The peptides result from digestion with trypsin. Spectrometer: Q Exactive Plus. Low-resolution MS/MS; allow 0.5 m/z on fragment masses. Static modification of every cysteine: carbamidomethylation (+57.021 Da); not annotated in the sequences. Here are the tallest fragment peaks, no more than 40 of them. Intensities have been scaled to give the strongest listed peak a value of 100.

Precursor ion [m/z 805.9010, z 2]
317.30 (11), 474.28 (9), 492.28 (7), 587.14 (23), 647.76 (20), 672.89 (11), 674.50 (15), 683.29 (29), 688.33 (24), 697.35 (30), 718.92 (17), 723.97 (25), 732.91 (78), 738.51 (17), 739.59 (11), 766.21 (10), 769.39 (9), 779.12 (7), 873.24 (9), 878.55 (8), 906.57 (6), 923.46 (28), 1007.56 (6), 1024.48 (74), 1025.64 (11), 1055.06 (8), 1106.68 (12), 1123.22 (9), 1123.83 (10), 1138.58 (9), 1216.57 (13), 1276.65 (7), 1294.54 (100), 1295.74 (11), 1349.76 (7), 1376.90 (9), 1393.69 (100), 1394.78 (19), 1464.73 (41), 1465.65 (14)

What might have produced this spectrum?
LDQMVTGQHQGVVAQ (0.99)

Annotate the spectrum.
317.30,y3
587.14,b5
647.76,b12 2+
688.33,b6
697.35,b13 2+
732.91,b14 2+
738.51,y7
739.59,y7 13C
906.57,y9-NH3
923.46,y9
1007.56,y10-NH3
1024.48,y10
1025.64,y10 13C
1138.58,b10
1276.65,b12-H2O
1294.54,b12
1393.69,b13
1394.78,b13 13C
1464.73,b14
1465.65,b14 13C

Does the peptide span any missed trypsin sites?
No missed sites.

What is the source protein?
Putative TrmH family tRNA/rRNA methyltransferase YacO (yacO, Q06753), residues 60 to 74.

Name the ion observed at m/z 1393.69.
The ion b13 accounts for m/z 1393.69: the first 13 residues (LDQMVTGQHQGVV), charge 1+.

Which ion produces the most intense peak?
The peak at m/z 1294.54 belongs to b12, i.e. the first 12 residues (LDQMVTGQHQGV), charge 1+.